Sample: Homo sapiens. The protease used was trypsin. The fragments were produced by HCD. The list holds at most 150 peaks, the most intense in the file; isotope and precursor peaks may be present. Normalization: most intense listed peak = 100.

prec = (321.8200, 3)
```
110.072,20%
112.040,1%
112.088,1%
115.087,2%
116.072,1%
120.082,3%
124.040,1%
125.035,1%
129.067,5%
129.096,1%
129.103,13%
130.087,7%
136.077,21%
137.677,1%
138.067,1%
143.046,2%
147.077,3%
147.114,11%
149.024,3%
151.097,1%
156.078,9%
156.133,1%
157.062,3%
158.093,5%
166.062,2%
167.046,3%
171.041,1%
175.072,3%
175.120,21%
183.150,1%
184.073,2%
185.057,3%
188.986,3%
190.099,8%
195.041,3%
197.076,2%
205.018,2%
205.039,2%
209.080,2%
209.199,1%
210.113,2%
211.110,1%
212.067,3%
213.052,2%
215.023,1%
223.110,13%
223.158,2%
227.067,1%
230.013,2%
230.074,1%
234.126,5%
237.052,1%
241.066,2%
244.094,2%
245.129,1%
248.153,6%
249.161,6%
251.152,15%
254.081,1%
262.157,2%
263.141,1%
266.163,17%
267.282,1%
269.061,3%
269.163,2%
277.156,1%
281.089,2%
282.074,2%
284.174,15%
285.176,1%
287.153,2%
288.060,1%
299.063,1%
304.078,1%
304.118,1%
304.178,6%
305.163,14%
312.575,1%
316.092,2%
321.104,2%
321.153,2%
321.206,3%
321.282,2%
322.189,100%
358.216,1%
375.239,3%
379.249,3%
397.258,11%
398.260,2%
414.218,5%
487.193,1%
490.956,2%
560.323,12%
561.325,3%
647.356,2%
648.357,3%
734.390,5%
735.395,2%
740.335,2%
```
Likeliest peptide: NN[Deamidated]SSYIHK [favoured] / N[Deamidated]NSSYIHK [outside chance]
Same sequence; the site is what is uncertain.
Organism: Homo sapiens | Observed mass: 962.438 Da
Peak annotations under the best match:
mz,ion
136.077,Imm-Y
110.072,Imm-H
266.163,y2-H2O
284.174,y2
129.103,y1-H2O
560.323,y4
147.114,y1
397.258,y3
130.087,y1-NH3
734.390,y6
414.218,internal YIH
212.067,b2-H2O
561.325,y4 isotope
379.249,y3-H2O
647.356,y5
398.260,y3 isotope
213.052,b2-NH3
735.395,y6 isotope
285.176,y2 isotope